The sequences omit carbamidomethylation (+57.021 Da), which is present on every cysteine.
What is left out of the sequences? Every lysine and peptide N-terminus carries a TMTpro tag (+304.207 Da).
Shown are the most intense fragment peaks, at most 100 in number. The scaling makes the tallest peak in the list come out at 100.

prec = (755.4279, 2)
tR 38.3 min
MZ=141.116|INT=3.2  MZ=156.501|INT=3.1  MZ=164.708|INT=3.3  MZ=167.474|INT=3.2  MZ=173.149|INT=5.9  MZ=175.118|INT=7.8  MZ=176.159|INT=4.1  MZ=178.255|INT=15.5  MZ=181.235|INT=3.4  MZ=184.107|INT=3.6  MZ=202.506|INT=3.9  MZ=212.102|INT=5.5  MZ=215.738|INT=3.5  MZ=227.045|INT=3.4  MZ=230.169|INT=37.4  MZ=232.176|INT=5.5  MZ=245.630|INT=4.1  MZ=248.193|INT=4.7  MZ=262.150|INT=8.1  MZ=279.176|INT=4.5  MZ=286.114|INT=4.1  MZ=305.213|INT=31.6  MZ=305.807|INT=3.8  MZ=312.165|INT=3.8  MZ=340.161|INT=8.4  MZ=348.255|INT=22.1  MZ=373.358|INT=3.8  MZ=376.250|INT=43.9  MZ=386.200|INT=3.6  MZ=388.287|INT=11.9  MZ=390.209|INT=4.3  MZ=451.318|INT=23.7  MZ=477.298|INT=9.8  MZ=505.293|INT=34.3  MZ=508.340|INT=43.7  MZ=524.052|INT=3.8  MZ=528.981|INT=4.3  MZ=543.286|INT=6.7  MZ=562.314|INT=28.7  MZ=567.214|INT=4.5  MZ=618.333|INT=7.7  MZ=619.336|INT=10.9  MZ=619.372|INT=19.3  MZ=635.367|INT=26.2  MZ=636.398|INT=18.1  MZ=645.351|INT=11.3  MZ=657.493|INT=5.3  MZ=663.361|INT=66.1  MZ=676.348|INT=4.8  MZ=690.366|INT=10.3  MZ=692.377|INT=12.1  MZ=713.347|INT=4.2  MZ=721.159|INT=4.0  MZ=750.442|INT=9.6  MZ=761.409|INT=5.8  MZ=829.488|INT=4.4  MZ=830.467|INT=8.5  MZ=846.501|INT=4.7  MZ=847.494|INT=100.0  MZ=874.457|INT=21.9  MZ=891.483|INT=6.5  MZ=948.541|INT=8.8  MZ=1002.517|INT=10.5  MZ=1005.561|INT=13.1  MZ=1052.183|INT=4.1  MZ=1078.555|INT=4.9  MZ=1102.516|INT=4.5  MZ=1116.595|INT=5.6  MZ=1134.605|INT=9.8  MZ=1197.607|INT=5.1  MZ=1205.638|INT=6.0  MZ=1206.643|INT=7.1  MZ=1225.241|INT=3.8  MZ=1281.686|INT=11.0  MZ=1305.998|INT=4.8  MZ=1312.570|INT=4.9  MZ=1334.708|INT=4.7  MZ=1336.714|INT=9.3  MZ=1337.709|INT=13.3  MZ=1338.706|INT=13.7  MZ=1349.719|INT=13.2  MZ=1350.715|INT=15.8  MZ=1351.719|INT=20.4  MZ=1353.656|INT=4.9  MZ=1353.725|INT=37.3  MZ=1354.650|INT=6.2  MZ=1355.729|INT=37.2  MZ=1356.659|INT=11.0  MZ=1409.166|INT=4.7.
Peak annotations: {"internal-PN-CO": 184.107, "internal-PN": 212.102, "whole tag": 305.213, "internal-PNQ": 340.161, "a1": 348.255, "b1": 376.250, "y1": 451.318, "a2": 477.298, "b2": 505.293, "y2": 508.340, "b3": 562.314, "y3-NH3": 619.372, "a4": 635.367, "y3": 636.398, "b4-H2O": 645.351, "b4": 663.361, "y4": 750.442, "y5-NH3": 830.467, "y5": 847.494, "b6": 874.457, "y6": 948.541, "b7": 1002.517, "y7": 1005.561, "y8-H2O": 1116.595, "y8": 1134.605}
First choice: AEGTPNQGK [99%]
Formula: C52[13C]14H110N14[15N]4O21 | Matched intensity: 54% | Backbone bonds with an ion: 8 of 8 | Protein's organism: Homo sapiens | Observed mass: 1508.841 Da

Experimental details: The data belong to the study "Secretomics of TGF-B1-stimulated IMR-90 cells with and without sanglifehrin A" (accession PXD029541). The origin of the sample is Homo sapiens. Sample conditions: strain: IMR-90; material: lung fibroblast culture supernatant (secretome); method: TMT multiplexed, Orbitrap Fusion Lumos; extract: tryptic peptides. Protease used: trypsin.